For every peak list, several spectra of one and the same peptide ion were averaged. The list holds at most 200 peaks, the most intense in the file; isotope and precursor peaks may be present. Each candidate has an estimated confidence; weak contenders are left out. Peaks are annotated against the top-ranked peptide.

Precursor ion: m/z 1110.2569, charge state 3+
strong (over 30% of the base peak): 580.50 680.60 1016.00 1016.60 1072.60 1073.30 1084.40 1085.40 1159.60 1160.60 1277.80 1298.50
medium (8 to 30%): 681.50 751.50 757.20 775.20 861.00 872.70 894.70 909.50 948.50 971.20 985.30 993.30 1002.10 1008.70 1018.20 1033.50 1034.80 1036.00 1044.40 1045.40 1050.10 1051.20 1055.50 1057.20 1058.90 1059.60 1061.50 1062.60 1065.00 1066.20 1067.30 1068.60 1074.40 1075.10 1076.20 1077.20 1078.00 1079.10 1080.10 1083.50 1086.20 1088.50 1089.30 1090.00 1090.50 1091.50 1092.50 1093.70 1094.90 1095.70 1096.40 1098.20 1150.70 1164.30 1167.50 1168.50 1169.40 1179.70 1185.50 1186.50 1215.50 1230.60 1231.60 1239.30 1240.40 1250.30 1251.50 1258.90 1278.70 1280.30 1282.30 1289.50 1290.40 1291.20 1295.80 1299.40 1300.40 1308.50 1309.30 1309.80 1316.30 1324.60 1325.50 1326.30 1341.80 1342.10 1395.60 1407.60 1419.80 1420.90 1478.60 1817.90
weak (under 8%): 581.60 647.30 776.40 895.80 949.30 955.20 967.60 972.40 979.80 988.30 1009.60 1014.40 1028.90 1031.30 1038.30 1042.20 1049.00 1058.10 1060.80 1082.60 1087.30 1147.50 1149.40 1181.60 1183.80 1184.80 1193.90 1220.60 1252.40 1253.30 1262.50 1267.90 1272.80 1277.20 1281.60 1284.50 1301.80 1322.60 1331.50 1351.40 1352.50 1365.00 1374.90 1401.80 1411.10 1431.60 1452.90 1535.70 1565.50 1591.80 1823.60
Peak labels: 751.50 -> y7; 1062.60 -> y10; 1159.60 -> y11; 580.50 -> y11^2; 1230.60 -> y12; 1016.00 -> y19^2; 1072.60 -> y20^2; 1179.70 -> y22^2; 1277.80 -> y24^2; 1341.80 -> y25^2; 647.30 -> b6; 775.20 -> b7; 1084.40 -> b10; 1185.50 -> b11; 1298.50 -> b12; 1395.60 -> b13; 1050.10 -> b19^2; 1085.40 -> b20^2; 1289.50 -> b24^2; 1478.60 -> b28^2; 1591.80 -> b30^2; 948.50 -> y9-NH3; 757.20 -> b7-H2O; 1167.50 -> b11-H2O; 1160.60 -> y11 isotope; 1168.50 -> b11-H2O isotope; 1186.50 -> b11 isotope; 1231.60 -> y12 isotope; 1299.40 -> b12 isotope
Ranked matches: {"TEADTEQPVLTLPDLAEQFAPPDVAPPLLIK": "90%"}
Chemical formula: C152H242N34O49 | Intensity explained: 36% | Cleavages seen: 13 of 30 | Taxon: Rattus norvegicus | Order taken from the database: T1-E6, P8-V9, D14-F19, P22-V24, A25-L28

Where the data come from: Sample origin: Rattus norvegicus. Fragmentation used: CID. Fragment tolerance: 0.5 m/z.